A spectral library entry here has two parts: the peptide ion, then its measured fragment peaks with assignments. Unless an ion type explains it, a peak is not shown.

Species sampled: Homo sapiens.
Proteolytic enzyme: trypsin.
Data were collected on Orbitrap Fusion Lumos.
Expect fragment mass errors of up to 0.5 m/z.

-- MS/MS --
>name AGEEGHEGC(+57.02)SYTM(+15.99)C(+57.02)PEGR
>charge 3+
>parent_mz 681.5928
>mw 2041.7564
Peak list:
| 232.22 | 198 | [y2];
| 383.09 | 194 | [y6²⁺];
| 433.68 | 180 | [y7²⁺];
| 458.20 | 883 | [y4];
| 581.12 | 996 | [b6];
| 618.16 | 999 | [y5];
| 619.23 | 334 | [y5 iso1];
| 630.80 | 430 | [b12-H2O²⁺];
| 639.55 | 182 | [b12²⁺];
| 667.21 | 237 | [y11²⁺];
| 675.49 | 540 | [p-H2O³⁺];
| 710.12 | 175 | [b7];
| 765.10 | 336 | [y6];
| 766.20 | 185 | [y6 iso1];
| 828.71 | 272 | [y14²⁺];
| 866.18 | 468 | [y7];
| 867.19 | 294 | [y7 iso1];
| 1014.17 | 269 | [b10];
| 1177.45 | 182 | [b11]
Assignment confidence: confident

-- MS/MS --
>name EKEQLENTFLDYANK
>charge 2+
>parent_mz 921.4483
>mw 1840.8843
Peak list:
| 240.16 | 473 | [b2-H2O];
| 258.17 | 308 | [b2];
| 261.13 | 367 | [y2];
| 387.15 | 281 | [b3];
| 495.13 | 567 | [y4];
| 610.29 | 546 | [y5];
| 723.27 | 364 | [y6];
| 912.53 | 999 | [p-H2O²⁺];
| 1085.49 | 339 | [y9];
| 1214.55 | 595 | [y10]
Assignment confidence: confident

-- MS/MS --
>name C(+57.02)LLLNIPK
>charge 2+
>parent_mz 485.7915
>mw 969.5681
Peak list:
| 226.16 | 104 | [y2-H2O];
| 244.13 | 668 | [y2];
| 246.11 | 999 | [a2];
| 256.09 | 24 | [b2-H2O];
| 274.13 | 248 | [b2];
| 357.16 | 78 | [y3];
| 369.15 | 33 | [b3-H2O];
| 387.18 | 149 | [b3];
| 388.13 | 26 | [b3 iso1];
| 454.24 | 120 | [y4-NH3];
| 455.15 | 34 | [y4-NH3 iso1];
| 471.20 | 87 | [y4];
| 472.19 | 18 | [y4 iso1];
| 500.28 | 20 | [b4];
| 567.34 | 41 | [y5-NH3];
| 584.38 | 268 | [y5];
| 614.22 | 39 | [b5];
| 680.38 | 22 | [y6-NH3];
| 697.36 | 473 | [y6];
| 698.50 | 47 | [y6 iso1];
| 709.30 | 31 | [b6-H2O];
| 727.33 | 29 | [b6];
| 807.35 | 68 | [b7-NH3];
| 810.50 | 109 | [y7]
Assignment confidence: confident